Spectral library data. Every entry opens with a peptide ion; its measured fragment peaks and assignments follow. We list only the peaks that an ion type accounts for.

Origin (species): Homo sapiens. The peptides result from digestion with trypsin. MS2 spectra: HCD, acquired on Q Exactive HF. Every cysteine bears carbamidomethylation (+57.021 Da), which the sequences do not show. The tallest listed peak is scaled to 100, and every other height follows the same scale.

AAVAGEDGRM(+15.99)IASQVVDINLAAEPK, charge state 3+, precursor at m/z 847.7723
101.072 21 Imm-Q
115.087 17 a2+
129.103 21 y1-H2O+
143.082 42 b2+
147.113 17 y1+
226.155 16 y2-H2O+
228.134 17 int(VAG)
242.150 100 b3+
244.166 90 y2+
313.186 27 b4+
355.198 31 y3-H2O+
444.245 24 y4+
515.283 23 y5+
628.366 12 y6+
742.414 32 y7+
855.495 27 y8+
964.512 15 y18++
970.525 57 y9+
1115.061 21 y21++
1115.562 36 y21++ isotope
1150.590 30 y22++
Confidence in the match: very strong